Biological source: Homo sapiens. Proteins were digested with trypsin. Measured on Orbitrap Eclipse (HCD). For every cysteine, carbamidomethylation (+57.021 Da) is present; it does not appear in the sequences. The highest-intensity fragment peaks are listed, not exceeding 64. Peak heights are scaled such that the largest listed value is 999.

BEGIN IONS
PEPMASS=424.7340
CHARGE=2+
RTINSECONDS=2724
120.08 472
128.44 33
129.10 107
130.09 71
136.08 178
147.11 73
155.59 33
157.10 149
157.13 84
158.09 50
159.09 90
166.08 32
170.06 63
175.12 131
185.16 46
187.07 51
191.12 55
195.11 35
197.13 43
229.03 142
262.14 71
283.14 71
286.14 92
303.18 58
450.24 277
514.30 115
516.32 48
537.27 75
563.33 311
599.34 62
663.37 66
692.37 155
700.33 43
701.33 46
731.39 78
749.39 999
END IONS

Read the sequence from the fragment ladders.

The 2+ precursor at m/z 424.7340 corresponds to a neutral mass of 847.453 Da.

Stepping through the y ions from the C-terminus, beginning from water plus a proton (19.018):
y1 175.12: +156.10 = R
y2 303.18: +128.06 = Q
y3 450.24: +147.06 = F
y4 563.33: +113.09 = L/I
y5 692.37: +129.04 = E
y6 749.39: +57.02 = G
From the last y ion up to MH+: 99.07 = V

b series, N-terminal end first, starting from the mass of a proton (1.007):
b? 157.10: +156.09 = possibly R, or G + V (order not shown)
b? 286.14: +129.04 = E

The match is VGELFQR (calculated mass 847.455 Da). The masses do not tell L from I, so that choice is not read from the ladders.

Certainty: 99%
Peak labels: 749.39 (y6), 120.08 (imm F), 563.33 (y4), 450.24 (y3), 692.37 (y5), 157.10 (b2), 175.12 (y1), 129.10 (a2), 286.14 (b3), 731.39 (y6-18), 303.18 (y2), 187.07 (internal GE), 158.09 (y1-17)